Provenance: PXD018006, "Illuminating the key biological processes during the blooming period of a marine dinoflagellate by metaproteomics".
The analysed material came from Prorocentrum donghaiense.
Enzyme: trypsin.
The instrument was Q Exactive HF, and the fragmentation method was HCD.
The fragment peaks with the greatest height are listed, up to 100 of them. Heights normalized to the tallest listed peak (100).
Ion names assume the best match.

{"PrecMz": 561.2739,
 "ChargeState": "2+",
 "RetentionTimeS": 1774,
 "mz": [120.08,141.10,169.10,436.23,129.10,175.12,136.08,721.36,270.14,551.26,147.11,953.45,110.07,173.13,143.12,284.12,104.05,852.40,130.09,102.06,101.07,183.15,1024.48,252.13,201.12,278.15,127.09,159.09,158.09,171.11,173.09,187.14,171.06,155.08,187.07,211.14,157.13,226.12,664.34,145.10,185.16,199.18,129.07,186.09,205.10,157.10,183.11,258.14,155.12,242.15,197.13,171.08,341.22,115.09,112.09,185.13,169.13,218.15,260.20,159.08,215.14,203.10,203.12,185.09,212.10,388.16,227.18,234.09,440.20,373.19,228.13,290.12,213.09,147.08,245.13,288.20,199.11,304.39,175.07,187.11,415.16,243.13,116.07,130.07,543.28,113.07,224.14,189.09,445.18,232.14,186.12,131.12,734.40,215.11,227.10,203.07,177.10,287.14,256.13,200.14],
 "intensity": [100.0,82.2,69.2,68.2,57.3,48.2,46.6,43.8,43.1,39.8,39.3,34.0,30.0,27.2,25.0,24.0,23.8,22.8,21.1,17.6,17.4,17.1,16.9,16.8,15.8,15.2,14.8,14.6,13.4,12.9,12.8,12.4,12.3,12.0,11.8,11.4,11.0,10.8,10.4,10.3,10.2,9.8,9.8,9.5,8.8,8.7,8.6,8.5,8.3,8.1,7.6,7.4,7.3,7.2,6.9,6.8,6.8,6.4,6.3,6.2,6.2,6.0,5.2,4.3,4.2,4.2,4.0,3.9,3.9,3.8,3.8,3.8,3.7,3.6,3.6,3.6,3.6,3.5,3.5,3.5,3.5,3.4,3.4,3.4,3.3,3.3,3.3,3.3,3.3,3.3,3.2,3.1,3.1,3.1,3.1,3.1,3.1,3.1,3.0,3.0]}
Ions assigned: 175.12: y1+ +R, 232.14: y2+ +G, 436.23: y4+ +GF, 551.26: y5+ +N[Deamidated], 664.34: y6+ +I, 721.36: y7+ +G, 852.40: y8+ +M, 953.45: y9+ +T, 1024.48: y10+ +A, 169.10: b2+ +PA, 270.14: b3+ +T, 158.09: y1-NH3+, 215.11: y2-NH3+, 252.13: b3-H2O+, 440.20: b5-H2O+, 141.10: a2+, 242.15: a3+, 143.12: GI-CO internal, 145.10: AT-CO internal, 155.08: AT-H2O internal, 171.11: GI internal, 173.09: AT internal, 177.10: GF-CO internal, 205.10: GF internal, 290.12: TMG internal, 104.05: Imm-M, 112.09: Imm-R-NH3, 120.08: Imm-F
Likeliest peptide: PATMGIN[Deamidated]GFGR
Confidence: very high
Modified residues: deamidation on N7
Mass error: -0.3 ppm
Explained intensity: 52%
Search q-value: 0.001
Measured neutral mass: 1120.533 Da
Order not shown by the fragments: G8-F9